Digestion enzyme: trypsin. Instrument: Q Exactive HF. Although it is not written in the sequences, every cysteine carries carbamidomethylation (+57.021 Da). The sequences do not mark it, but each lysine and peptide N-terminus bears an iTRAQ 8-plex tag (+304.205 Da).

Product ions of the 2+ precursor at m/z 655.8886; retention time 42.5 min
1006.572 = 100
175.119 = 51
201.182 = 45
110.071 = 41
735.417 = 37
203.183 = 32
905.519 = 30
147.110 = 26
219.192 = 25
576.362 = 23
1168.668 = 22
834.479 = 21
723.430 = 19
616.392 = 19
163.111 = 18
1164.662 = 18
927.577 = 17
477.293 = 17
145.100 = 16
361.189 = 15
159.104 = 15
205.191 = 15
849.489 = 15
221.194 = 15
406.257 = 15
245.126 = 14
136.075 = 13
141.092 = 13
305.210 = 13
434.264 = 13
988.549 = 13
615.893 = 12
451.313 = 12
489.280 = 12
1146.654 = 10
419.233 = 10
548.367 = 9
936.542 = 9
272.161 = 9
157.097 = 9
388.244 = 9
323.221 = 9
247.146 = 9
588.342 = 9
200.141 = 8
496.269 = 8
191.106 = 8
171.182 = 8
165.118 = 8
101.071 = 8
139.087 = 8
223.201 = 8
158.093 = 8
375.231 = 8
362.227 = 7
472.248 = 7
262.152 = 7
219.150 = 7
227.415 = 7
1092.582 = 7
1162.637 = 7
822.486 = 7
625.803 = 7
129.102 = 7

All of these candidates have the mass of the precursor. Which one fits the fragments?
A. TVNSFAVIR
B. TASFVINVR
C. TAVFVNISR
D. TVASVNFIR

Pick C, TAVFVNISR.

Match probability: 99%
Peak assignments: {"y1-NH3": 158.093, "y1": 175.119, "y2-NH3": 245.126, "y2": 262.152, "cleaved tag": 305.210, "y3": 375.231, "b1": 406.257, "y4-NH3": 472.248, "b2": 477.293, "y4": 489.280, "a3": 548.367, "b3": 576.362, "y5": 588.342, "b4": 723.430, "y6": 735.417, "b5": 822.486, "y7": 834.479, "y8": 905.519, "b6": 936.542}